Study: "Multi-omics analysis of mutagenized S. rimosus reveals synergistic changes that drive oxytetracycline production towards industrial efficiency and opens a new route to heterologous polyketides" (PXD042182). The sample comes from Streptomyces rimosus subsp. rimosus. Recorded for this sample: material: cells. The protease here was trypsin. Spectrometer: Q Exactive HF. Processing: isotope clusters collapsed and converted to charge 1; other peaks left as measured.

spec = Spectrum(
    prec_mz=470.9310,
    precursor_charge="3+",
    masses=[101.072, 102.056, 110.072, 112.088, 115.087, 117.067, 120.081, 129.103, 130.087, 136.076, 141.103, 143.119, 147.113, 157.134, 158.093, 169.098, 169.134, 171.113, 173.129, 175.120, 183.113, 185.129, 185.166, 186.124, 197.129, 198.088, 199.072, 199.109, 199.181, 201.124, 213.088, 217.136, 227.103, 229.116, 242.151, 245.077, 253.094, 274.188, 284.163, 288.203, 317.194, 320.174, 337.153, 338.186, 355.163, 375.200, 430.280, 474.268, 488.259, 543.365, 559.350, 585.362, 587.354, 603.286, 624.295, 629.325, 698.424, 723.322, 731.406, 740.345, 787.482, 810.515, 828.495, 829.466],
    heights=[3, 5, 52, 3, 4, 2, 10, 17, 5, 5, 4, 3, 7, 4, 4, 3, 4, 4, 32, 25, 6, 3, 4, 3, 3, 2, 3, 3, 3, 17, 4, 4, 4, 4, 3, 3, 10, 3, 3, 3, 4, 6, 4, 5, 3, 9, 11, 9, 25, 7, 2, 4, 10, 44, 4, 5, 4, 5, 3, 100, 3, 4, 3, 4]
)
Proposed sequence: GKPDPEPFLLAAR, 0.90
PTMs: none
Molecular formula: C65H103N17O18
Monoisotopic mass: 1409.7667 Da
Error: +3.2 ppm
Backbone bonds with an ion: 6 of 12
Protein match: Sugar phosphatase YfbT (yfbT2, A0ABY3ZA25)
Organism: Streptomyces rimosus
Neutral mass: 1409.771 Da
Marked peaks: 102.06 imm E; 112.09 imm R-NH3; 120.08 imm F; 158.09 y1-NH3; 169.10 b2-NH3; 175.12 y1; 186.12 b2; 317.19 y3; 430.28 y4; 543.37 y5; 624.30 b6; 787.48 y7